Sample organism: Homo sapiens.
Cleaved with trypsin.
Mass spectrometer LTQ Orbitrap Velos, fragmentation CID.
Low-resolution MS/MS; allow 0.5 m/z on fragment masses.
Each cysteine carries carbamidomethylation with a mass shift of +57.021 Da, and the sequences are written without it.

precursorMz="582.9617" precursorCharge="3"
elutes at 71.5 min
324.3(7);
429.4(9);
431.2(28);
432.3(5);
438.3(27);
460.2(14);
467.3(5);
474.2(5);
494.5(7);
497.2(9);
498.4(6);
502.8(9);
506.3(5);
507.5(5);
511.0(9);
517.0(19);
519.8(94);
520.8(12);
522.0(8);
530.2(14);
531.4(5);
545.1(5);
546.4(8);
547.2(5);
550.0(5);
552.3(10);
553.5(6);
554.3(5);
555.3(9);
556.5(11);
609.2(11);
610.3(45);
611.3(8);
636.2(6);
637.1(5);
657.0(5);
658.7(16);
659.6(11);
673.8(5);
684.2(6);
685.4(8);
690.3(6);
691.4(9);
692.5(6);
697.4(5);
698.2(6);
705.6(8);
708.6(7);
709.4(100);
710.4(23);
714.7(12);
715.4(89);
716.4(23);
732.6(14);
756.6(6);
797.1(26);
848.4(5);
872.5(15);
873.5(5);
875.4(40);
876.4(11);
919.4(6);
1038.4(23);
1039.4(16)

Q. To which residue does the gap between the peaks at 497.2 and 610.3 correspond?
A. The distance between the peaks is 113.1, which fits the residue mass of leucine or isoleucine (L/I), 113.1.

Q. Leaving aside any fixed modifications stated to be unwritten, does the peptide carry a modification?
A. Yes. Present: a heavy SILAC label on K1 and a heavy SILAC label on K15.

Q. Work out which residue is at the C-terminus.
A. K (lysine).

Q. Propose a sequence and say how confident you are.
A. K[Label:13C(6)15N(2)]SSGEIVYCGQVFEK[Label:13C(6)15N(2)]
Estimated confidence: confident

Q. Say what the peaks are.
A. 431.2: y3, 530.2: y4, 715.4: y6, 875.4: y7, 438.3: y7^2, 1038.4: y8, 519.8: y8^2, 690.3: y11^2, 497.2: b5, 610.3: b6, 709.4: b7, 872.5: b8, 517.0: b9^2, 609.2: b11^2, 732.6: b13^2, 697.4: y6-18, 797.1: b14^2 or y14-18^2, 432.3: y3 iso1, 611.3: b6 iso1, 710.4: b7 iso1, 716.4: y6 iso1, 873.5: b8 iso1, 876.4: y7 iso1, 1039.4: y8 iso1

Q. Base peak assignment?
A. m/z 709.4: b7, the first 7 residues (KSSGEIV), charge 1+.

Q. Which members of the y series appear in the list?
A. y3, y4, y6, y7, y8 and y11.

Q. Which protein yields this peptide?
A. Large ribosomal subunit protein eL20 (RPL18A, Q02543), residues 56 to 70.

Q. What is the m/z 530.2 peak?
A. For m/z 530.2, the assignment is y4: the last 4 residues (VFEK), charge 1+.